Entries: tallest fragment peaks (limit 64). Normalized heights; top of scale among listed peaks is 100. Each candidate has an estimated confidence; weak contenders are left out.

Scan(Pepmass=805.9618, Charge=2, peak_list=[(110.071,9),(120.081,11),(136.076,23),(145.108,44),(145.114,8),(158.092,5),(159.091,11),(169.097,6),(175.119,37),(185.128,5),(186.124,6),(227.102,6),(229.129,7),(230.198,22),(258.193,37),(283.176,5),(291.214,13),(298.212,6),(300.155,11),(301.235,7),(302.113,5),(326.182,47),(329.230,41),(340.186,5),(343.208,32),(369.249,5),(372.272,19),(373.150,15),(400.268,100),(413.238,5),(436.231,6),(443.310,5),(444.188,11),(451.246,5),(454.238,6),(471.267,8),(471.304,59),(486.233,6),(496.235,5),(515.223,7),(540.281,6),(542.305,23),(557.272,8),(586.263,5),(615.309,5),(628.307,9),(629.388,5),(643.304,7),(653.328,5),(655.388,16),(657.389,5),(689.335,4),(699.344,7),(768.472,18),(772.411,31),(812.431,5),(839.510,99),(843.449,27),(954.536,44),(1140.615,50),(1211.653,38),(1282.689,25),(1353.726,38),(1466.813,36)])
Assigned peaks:
mz,ion
145.108,tag ion
158.092,y1-NH3
159.091,imm. W
169.097,int PA
175.119,y1
185.128,int AL
229.129,y2-NH3
230.198,a1
258.193,b1
298.212,int ALI
300.155,int DAL
301.235,a2
302.113,int WD
326.182,y3-NH3
329.230,b2
343.208,y3
369.249,int ALIA
372.272,a3
373.150,int AWD
400.268,b3
413.238,int DALI
443.310,a4
444.188,int AAWD
454.238,y4-NH3
471.267,y4
471.304,b4
486.233,int WDAL
542.305,y5
629.388,a5
655.388,y6
657.389,b5
768.472,y7
772.411,b6
839.510,y8
843.449,b7
954.536,y9
1140.615,y10
1211.653,y11
1282.689,y12
1353.726,y13
ID: (itraq4)-LAAAWDALIAQPAR
Estimated confidence: firm, 99%
PTMs: an iTRAQ 4-plex tag on the N-terminus
Elemental formula: C71[13C]3H119N20[15N]O19
Precursor error: +1.8 ppm
Explained intensity: 82%
Protein: ADP-dependent glucokinase (Adpgk, Q8VDL4)
Taxon: Mus musculus
Neutral mass: 1609.909 Da

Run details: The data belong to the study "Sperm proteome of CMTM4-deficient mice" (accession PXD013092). The origin of the sample is Mus musculus. Sample conditions: material: sperm; itraq mix: Cmtm4 knockout and wild type. The peptides result from digestion with trypsin. For these measurements the instrument was Q Exactive.